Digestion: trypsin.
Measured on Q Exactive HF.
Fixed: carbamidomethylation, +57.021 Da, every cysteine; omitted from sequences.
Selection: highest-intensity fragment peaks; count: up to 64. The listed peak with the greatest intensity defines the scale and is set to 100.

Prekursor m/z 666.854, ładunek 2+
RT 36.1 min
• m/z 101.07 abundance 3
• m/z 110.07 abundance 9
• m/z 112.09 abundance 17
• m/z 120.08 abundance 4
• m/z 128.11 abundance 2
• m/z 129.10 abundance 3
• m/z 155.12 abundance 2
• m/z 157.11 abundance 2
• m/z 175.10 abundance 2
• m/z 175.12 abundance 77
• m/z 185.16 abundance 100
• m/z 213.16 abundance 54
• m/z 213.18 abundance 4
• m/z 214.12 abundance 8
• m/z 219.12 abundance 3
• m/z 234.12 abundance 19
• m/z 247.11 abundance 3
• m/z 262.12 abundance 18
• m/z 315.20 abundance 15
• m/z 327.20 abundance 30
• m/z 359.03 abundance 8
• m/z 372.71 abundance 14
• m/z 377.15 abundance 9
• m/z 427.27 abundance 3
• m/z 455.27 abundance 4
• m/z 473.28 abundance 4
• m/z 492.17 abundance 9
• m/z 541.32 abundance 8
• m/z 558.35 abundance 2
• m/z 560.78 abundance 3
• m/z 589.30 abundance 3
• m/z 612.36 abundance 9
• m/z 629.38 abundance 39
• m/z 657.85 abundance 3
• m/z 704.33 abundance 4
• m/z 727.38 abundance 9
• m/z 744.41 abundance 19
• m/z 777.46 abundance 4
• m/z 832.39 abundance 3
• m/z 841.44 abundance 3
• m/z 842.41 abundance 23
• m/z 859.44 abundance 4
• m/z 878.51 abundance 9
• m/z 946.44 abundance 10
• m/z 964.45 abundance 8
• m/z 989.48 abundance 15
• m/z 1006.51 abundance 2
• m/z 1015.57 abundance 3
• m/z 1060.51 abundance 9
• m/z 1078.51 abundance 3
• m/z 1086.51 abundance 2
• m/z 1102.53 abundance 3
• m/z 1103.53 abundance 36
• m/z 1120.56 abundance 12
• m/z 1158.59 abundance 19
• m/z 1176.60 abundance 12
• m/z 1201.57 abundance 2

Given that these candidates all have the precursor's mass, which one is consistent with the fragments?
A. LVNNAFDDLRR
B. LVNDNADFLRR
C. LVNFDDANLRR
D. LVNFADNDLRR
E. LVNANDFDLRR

The answer is C. The b and y ion matches total 7 for A, 7 for B, 15 for C, 8 for D and 7 for E.

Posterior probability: 99%
Peak assignments: 175.12: y1, 558.35: y4, 629.38: y5, 315.20: y5^2, 744.41: y6, 372.71: y6^2, 859.44: y7, 1006.51: y8, 1120.56: y9, 560.78: y9^2, 213.16: b2, 327.20: b3, 589.30: b5, 704.33: b6, 1158.59: b10, 157.11: y1-18, 427.27: y3-17, 541.32: y4-17, 612.36: y5-17, 727.38: y6-17, 841.44: y7-18, 842.41: y7-17, 989.48: y8-17, 1102.53: y9-18, 1103.53: y9-17, 185.16: a2, 657.85: parent-18^2, 214.12: VN internal, 234.12: NF-28 internal, 262.12: NF internal, 377.15: NFD internal, 455.27: ANLR internal, 492.17: NFDD internal, 112.09: imm(R-17), 120.08: imm(F)